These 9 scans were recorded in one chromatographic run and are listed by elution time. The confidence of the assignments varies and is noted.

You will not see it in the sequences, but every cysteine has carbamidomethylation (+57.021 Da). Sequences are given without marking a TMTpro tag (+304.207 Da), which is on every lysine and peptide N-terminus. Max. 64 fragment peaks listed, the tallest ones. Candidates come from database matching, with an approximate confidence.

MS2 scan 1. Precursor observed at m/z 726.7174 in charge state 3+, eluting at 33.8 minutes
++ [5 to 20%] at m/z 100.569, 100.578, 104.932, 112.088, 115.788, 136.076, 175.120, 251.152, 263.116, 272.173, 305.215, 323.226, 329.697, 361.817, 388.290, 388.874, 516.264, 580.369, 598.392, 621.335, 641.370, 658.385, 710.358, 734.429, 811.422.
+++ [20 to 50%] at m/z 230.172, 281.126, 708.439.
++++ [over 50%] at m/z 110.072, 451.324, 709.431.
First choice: EEFTHTTLAADVMRPR, good
Modifications: only the fixed ones; Precursor mass error: +3.7 ppm; Matched intensity: 33%; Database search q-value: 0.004
Ion assignments: 175.120 (y1), 272.173 (y2), 658.385 (y5), 329.697 (y5 2+), 811.422 (b4), 516.264 (b6-H2O 2+), 110.072 (immonium H), 112.088 (immonium R-NH3), 305.215 (tag ion)

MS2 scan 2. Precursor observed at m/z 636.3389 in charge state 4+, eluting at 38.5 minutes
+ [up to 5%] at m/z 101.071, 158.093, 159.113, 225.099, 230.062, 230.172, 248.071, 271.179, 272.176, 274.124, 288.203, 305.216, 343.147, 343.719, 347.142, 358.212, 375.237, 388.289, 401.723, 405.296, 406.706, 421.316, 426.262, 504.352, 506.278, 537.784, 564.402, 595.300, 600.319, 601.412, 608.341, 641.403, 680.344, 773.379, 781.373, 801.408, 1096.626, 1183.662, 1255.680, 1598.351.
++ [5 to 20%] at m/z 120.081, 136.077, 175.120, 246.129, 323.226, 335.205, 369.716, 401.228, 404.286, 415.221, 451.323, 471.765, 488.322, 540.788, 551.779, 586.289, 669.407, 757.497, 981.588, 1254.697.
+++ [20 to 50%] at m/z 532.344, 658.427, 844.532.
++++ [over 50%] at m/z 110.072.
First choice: VQHCICSVASDHSVGLLSLR, firm
Modifications: only the fixed ones; Precursor mass error: +5.8 ppm; Matched intensity: 77%; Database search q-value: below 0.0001
Ion assignments: 175.120 (y1), 288.203 (y2), 375.237 (y3), 488.322 (y4), 601.412 (y5), 658.427 (y6), 757.497 (y7), 844.532 (y8), 981.588 (y9), 1096.626 (y10), 1183.662 (y11), 1254.697 (y12), 404.286 (b1), 532.344 (b2), 669.407 (b3), 335.205 (b3 2+), 415.221 (b4 2+), 471.765 (b5 2+), 551.779 (b6 2+), 595.300 (b7 2+), 680.344 (b9 2+), 781.373 (b11 2+), 158.093 (y1-NH3), 271.179 (y2-NH3), 358.212 (y3-NH3), 406.706 (b4-NH3 2+), 586.289 (b7-H2O 2+), 504.352 (a2), 641.403 (a3), 225.099 (HS internal), 230.062 (CS-H2O internal), 246.129 (CI-CO internal), 248.071 (CS internal), 274.124 (CI internal), 347.142 (CSV internal), 101.071 (immonium Q), 110.072 (immonium H), 305.216 (tag ion)

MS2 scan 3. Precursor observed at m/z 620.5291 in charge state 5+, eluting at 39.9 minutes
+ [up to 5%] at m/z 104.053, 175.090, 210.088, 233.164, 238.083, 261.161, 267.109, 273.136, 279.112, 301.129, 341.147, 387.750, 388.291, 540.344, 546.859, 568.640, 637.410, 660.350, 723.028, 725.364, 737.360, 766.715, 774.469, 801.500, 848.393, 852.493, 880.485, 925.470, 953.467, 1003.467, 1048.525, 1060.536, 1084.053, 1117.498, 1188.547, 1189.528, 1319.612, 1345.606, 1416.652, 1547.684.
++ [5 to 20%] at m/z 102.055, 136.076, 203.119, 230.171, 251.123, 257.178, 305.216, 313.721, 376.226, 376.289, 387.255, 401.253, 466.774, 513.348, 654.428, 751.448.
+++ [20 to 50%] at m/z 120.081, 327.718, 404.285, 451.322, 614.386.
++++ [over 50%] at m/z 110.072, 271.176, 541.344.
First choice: VHLFMAGGYDDRIPENVEHYK, firm
Modifications: only the fixed ones; Precursor mass error: +4.8 ppm; Matched intensity: 81%; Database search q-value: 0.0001
Ion assignments: 451.322 (y1), 614.386 (y2), 751.448 (y3), 376.226 (y3 2+), 880.485 (y4), 660.350 (y8 2+), 568.640 (y11 3+), 1048.525 (y15 2+), 1084.053 (y16 2+), 723.028 (y16 3+), 766.715 (y17 3+), 404.285 (b1), 541.344 (b2), 271.176 (b2 2+), 654.428 (b3), 327.718 (b3 2+), 801.500 (b4), 401.253 (b4 2+), 466.774 (b5 2+), 1060.536 (b16 2+), 376.289 (a1), 513.348 (a2), 233.164 (LF-CO internal), 261.161 (LF internal), 267.109 (EH internal), 273.136 (HY-CO internal), 301.129 (HY internal), 341.147 (PEN internal), 102.055 (immonium E), 104.053 (immonium M), 110.072 (immonium H), 120.081 (immonium F), 136.076 (immonium Y), 305.216 (tag ion)

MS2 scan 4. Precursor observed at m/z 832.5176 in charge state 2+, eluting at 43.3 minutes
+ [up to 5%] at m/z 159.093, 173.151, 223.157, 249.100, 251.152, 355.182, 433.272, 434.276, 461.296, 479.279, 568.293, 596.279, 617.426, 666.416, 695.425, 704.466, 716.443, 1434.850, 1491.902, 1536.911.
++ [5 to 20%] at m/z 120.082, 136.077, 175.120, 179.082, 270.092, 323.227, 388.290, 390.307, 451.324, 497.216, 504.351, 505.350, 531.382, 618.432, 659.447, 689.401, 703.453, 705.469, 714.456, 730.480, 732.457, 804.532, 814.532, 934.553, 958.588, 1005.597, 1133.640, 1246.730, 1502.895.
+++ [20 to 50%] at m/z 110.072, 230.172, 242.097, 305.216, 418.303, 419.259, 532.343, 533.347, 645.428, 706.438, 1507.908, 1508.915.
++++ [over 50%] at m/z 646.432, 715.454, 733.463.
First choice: LLQAVEPIHLAR, firm
Modifications: only the fixed ones; Precursor mass error: +6.1 ppm; Matched intensity: 21%; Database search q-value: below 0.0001
Ion assignments: 175.120 (y1), 706.438 (y6), 934.553 (y8), 1005.597 (y9), 1133.640 (y10), 1246.730 (y11), 418.303 (b1), 531.382 (b2), 659.447 (b3), 730.480 (b4), 958.588 (b6), 479.279 (y4-NH3), 689.401 (y6-NH3), 390.307 (a1), 110.072 (immonium H), 305.216 (tag ion)

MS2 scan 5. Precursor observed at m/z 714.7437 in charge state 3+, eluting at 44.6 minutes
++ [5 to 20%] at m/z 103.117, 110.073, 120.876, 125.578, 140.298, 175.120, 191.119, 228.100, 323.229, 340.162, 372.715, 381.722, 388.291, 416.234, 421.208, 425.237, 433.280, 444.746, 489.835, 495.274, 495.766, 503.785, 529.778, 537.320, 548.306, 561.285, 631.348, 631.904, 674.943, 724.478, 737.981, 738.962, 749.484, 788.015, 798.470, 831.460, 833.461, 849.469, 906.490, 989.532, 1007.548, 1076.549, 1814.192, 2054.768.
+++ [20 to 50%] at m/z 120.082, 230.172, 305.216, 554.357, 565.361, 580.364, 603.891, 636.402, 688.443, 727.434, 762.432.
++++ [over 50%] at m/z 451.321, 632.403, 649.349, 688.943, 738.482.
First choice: AGDTLSGTCLLIANK, firm
Modifications: only the fixed ones; Precursor mass error: +3.8 ppm; Matched intensity: 32%; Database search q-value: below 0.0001
Ion assignments: 451.321 (y1), 565.361 (y2), 636.402 (y3), 749.484 (y4), 433.280 (b2), 548.306 (b3), 649.349 (b4), 762.432 (b5), 849.469 (b6), 906.490 (b7), 1007.548 (b8), 631.348 (b4-H2O), 831.460 (b6-H2O), 989.532 (b8-H2O), 305.216 (tag ion)

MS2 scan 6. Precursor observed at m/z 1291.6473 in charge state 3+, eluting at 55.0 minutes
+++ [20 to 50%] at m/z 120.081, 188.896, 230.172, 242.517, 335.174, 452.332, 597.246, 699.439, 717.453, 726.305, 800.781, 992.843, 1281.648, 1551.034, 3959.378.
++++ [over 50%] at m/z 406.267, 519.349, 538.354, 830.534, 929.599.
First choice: TLPTLVPAPPSAEDESAFSDDFPSSLDEDSK, tentative
Ion assignments: 538.354 (y2), 1281.648 (y9), 406.267 (b1), 519.349 (b2), 717.453 (b4), 830.534 (b5), 929.599 (b6), 699.439 (b4-H2O), 120.081 (immonium F)

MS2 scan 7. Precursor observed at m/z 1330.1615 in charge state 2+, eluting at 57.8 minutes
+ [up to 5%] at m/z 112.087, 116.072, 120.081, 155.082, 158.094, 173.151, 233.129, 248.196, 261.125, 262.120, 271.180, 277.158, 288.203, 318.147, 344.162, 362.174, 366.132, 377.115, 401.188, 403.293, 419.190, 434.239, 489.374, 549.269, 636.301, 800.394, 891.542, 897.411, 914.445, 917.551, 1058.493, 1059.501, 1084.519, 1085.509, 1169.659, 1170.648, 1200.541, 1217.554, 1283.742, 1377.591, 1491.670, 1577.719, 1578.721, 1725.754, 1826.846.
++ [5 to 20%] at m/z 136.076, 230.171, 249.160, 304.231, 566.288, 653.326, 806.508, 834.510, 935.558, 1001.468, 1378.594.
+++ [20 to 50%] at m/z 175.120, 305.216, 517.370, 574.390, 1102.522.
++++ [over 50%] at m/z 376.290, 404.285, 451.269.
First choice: VLGPYTFSICDTSNFSDYIR, firm
Modifications: only the fixed ones; Precursor mass error: +4.7 ppm; Matched intensity: 91%; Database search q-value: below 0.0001
Ion assignments: 175.120 (y1), 288.203 (y2), 451.269 (y3), 566.288 (y4), 653.326 (y5), 800.394 (y6), 914.445 (y7), 1001.468 (y8), 1102.522 (y9), 1217.554 (y10), 1377.591 (y11), 1577.719 (y13), 404.285 (b1), 517.370 (b2), 574.390 (b3), 834.510 (b5), 935.558 (b6), 1169.659 (b8), 158.094 (y1-NH3), 271.180 (y2-NH3), 434.239 (y3-NH3), 549.269 (y4-NH3), 636.301 (y5-NH3), 897.411 (y7-NH3), 1084.519 (y9-H2O), 1085.509 (y9-NH3), 1200.541 (y10-NH3), 917.551 (b6-H2O), 376.290 (a1), 489.374 (a2), 806.508 (a5), 155.082 (GP internal), 233.129 (PY-CO internal), 249.160 (YI-CO internal), 261.125 (PY internal), 262.120 (NF internal), 277.158 (YI internal), 318.147 (GPY internal), 344.162 (PYT-H2O internal), 362.174 (PYT internal), 366.132 (SDY internal), 377.115 (CDT internal), 112.087 (immonium R-NH3), 120.081 (immonium F), 136.076 (immonium Y), 305.216 (tag ion), 1378.594 (y11 iso1), 1578.721 (y13 iso1)

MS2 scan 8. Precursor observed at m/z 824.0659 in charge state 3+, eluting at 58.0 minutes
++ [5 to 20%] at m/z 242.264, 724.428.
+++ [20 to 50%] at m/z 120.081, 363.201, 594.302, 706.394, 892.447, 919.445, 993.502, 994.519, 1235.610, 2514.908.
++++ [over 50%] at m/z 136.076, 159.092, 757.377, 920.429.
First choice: DSSYYWEIEASEVMLSTR, good
Modifications: only the fixed ones; Precursor mass error: +2.6 ppm; Matched intensity: 77%; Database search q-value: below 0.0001
Ion assignments: 363.201 (y3), 706.394 (y6), 993.502 (y9), 1235.610 (y11), 594.302 (b3), 757.377 (b4), 920.429 (b5), 136.076 (immonium Y), 159.092 (immonium W)

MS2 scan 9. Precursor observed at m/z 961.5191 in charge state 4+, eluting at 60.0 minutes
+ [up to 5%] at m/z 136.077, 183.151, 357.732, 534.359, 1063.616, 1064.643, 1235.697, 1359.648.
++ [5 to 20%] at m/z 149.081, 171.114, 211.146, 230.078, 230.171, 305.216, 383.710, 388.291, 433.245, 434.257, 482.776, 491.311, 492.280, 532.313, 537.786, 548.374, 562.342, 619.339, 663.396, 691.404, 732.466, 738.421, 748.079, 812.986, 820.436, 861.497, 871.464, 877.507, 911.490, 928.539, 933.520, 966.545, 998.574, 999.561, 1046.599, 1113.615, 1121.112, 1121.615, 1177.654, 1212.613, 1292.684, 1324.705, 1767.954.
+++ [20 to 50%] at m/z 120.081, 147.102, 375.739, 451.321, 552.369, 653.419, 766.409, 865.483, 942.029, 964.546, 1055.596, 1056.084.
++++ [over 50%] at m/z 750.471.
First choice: EQGFVVVEKEELNMIDNFFSEPTTK, firm
Modifications: only the fixed ones; Precursor mass error: +5.3 ppm; Matched intensity: 65%; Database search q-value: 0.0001
Ion assignments: 451.321 (y1), 552.369 (y2), 653.419 (y3), 750.471 (y4), 375.739 (y4 2+), 966.545 (y6), 1113.615 (y7), 434.257 (b1), 619.339 (b3), 766.409 (b4), 865.483 (b5), 964.546 (b6), 1063.616 (b7), 812.986 (b9 2+), 877.507 (b10 2+), 942.029 (b11 2+), 998.574 (b12 2+), 1055.596 (b13 2+), 1121.112 (b14 2+), 1177.654 (b15 2+), 534.359 (y2-H2O), 732.466 (y4-H2O), 861.497 (y5-H2O), 933.520 (b11-NH3 2+), 230.078 (DN internal), 820.436 (EKEE internal), 120.081 (immonium F), 305.216 (tag ion), 1121.615 (b14 2+ iso1)

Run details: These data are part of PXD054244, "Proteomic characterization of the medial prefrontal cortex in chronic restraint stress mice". Sample origin: Mus musculus. Sample details: material: medial prefrontal cortex. Proteins were subjected to digestion with trypsin. The mass spectrometer was Orbitrap Fusion Lumos.